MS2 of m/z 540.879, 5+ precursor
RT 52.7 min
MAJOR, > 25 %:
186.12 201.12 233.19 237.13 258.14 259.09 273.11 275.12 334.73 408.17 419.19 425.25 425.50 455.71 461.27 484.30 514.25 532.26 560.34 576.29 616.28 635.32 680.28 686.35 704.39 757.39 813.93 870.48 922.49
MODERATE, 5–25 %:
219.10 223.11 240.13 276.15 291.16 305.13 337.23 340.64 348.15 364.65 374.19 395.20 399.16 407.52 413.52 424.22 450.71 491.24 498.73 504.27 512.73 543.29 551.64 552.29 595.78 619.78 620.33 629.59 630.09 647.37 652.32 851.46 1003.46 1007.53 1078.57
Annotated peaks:
m/z 276.15: y2 +EK
m/z 461.27: y4 +GK
m/z 560.34: y5 +V
m/z 647.37: y6 +S
m/z 704.39: y7 +G
m/z 851.46: y8 +F
m/z 922.49: y9 +A
m/z 635.32: y12++ +PSY
m/z 364.65: b6++
m/z 408.17: b7++ +S
m/z 514.25: b9++ +IV
m/z 595.78: b10++ +Y
m/z 652.32: b11++ +L
m/z 258.14: y2-H2O
m/z 399.16: b7-H2O++
m/z 455.71: b8-H2O++
m/z 348.15: internal PSY
m/z 419.19: internal PSYA
Potential peptides:
* M(+15.99)EKGEHSIVYLKPSYAFGSVGKEK (almost certain)
Chemical formula: C122H190N30O37S
Theoretical neutral mass: 2699.3629 Da
Share of listed intensity explained: 30%
Cleavages seen: 13 of 23
Protein: Peptidyl-prolyl cis-trans isomerase FKBP4 (FKBP4, Q02790)
Measured neutral mass: 2699.359 Da

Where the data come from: Organism(s): Homo sapiens. Recorded for this sample: strain: MDA-MB-231; material: conditioned medium (secretome); method: SILAC, Q Exactive. Proteins were proteolysed with trypsin. Fragmentation technique: HCD.